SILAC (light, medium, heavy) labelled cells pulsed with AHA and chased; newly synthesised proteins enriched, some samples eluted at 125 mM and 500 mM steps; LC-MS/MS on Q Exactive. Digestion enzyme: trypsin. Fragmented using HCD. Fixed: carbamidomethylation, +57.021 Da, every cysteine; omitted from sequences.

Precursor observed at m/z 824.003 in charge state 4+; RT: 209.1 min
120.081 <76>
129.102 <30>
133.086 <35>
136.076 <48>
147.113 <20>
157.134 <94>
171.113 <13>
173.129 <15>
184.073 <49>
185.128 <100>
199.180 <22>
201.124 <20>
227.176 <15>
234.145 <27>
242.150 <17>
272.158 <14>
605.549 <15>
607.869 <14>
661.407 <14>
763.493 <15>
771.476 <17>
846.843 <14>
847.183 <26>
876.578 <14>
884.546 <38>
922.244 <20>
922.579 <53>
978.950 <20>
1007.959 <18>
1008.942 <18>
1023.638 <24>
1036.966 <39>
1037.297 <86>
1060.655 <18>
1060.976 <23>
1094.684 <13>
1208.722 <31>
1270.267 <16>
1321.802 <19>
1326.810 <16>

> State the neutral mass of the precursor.
3291.983 Da, calculated as (m/z − 1.00728) × 4.

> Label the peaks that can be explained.
147.11 → y1
234.15 → y2
763.49 → y6
876.58 → y7
1023.64 → y8
1094.68 → y9
1208.72 → y10
1321.80 → y11
661.41 → y11++
846.84 → y21+++
884.55 → y22+++
922.24 → y23+++
978.95 → y25+++
1007.96 → y26+++
1036.97 → y27+++
1060.66 → y28+++
185.13 → b2
272.16 → b3
129.10 → y1-H2O
157.13 → a2
171.11 → int(GL)
173.13 → int(LS-CO)
199.18 → int(LL-CO)
201.12 → int(LS)
227.18 → int(LL)
242.15 → int(LQ)
120.08 → immonium F
847.18 → y21+++ isotope
922.58 → y23+++ isotope
1037.30 → y27+++ isotope

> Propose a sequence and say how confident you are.
  LASSGLLLQVLFRLITFVLNAFILRFLSK | secure, 99%

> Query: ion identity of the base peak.
The ion observed at m/z 185.128 is b2. It represents the first 2 residues (LA), charge 1+.

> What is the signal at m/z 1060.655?
The peak at m/z 1060.655 comes from y28+++, that is, the last 28 residues (ASSGLLLQVLFRLITFVLNAFILRFLSK), charge 3+.

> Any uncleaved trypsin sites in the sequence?
The enzyme failed to cut after R13 and R25, giving a count of 2.

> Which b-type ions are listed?
b2 and b3.